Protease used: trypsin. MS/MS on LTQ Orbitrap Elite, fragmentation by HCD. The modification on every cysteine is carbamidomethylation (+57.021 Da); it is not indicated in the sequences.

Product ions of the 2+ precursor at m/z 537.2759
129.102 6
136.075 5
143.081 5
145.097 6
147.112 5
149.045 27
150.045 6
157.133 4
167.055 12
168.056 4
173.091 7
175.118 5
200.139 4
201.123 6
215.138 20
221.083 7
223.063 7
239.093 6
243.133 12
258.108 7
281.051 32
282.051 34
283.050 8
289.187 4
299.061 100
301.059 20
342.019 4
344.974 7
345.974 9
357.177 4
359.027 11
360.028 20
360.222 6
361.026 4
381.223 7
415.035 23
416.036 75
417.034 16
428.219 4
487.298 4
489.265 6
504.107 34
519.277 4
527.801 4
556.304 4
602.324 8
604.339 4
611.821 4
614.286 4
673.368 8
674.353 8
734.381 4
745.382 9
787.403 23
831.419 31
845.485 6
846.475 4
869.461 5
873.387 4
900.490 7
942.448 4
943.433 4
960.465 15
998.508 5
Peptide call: LEDNLEAAAK
Confidence in the match: 99%
Precursor mass error: -2.6 ppm | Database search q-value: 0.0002
Annotated peaks: y1-H2O at 129.102, y1 at 147.112, y2-H2O at 200.139, y2-NH3 at 201.123, a2 at 215.138, b2 at 243.133, y3 at 289.187, y4 at 360.222, y5 at 489.265, y8 at 831.419, y9-H2O at 942.448, y9-NH3 at 943.433, y9 at 960.465